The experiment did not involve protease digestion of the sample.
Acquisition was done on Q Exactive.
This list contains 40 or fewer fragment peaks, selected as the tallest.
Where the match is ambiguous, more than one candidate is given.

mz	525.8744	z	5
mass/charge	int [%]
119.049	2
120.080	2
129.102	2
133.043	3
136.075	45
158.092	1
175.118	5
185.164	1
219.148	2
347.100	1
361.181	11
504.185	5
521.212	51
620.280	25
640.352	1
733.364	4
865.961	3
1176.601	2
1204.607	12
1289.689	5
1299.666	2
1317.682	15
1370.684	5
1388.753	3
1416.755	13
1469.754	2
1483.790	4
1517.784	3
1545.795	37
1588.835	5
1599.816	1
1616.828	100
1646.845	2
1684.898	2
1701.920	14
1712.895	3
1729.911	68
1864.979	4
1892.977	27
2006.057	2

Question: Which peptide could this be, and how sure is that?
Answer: FVKQHLC[Carbamidomethyl]GPHLVEALYLVC[Carbamidomethyl]GER
Estimated confidence: high
Alternatives: -

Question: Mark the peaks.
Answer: F immonium = 120.080; C(cam) immonium = 133.043; Y immonium = 136.075; y1-NH3 = 158.092; y1 = 175.118; a2 = 219.148; int(C[Carbamidomethyl]GE) = 347.100; y3 = 361.181; y4-NH3 = 504.185; y4 = 521.212; y5 = 620.280; b5 = 640.352; y6 = 733.364; a10 = 1176.601; b10 = 1204.607; a11 = 1289.689; b11-H2O = 1299.666; b11 = 1317.682; a12 = 1388.753; b12 = 1416.755; b13 = 1545.795; a14 = 1588.835; b14-NH3 = 1599.816; b14 = 1616.828; a15 = 1701.920; b15 = 1729.911; a16 = 1864.979; b16 = 1892.977; b17 = 2006.057